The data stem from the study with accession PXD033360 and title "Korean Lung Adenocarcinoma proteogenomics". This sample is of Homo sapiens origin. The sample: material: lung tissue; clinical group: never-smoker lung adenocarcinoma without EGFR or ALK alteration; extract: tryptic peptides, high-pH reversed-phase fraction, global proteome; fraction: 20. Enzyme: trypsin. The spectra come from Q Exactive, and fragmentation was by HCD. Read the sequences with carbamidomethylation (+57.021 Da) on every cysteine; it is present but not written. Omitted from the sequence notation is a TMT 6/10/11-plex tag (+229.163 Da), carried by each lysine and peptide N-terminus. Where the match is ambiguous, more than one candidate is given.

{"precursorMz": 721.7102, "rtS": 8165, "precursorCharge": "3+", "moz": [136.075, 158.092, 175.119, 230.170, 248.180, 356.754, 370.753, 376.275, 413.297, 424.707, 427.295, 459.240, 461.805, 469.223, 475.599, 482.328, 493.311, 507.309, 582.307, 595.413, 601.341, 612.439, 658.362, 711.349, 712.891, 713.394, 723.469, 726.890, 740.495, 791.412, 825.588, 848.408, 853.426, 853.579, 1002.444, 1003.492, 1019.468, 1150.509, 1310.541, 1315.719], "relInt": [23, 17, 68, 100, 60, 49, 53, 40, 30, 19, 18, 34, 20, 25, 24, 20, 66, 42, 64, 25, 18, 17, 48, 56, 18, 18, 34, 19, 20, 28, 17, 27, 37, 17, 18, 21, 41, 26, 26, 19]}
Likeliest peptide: RILQLCMGNHELYMR
Confidence: confident
Next best: nothing close
Modified residues: only the fixed ones
Chemical formula: C90[13C]4H156N27[15N]O24S3
Calculated mass: 2162.1114 Da
Error: -1.2 ppm
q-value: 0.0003
Protein: Ezrin (EZR, P15311)
Organism: Homo sapiens
Measured neutral mass: 2162.109 Da
Residues whose order the peaks leave open: R1-L3, Y13-M14
Peak labels:
  136.075 Y immonium
  158.092 y1-NH3
  175.119 y1
  230.170 tag ion
  370.753 b4^2
  424.707 y6^2
  427.295 b5^2
  469.223 y3
  482.328 b2-NH3
  507.309 b6^2
  582.307 y4
  595.413 b3-NH3
  601.341 b8^2
  612.439 b3
  658.362 b9^2
  711.349 y5
  723.469 b4-NH3
  726.890 b10^2
  740.495 b4
  791.412 b11^2
  825.588 a5
  848.408 y6
  853.579 b5
  1002.444 y8-NH3
  1019.468 y8
  1150.509 y9
  1310.541 y10
  1315.719 b9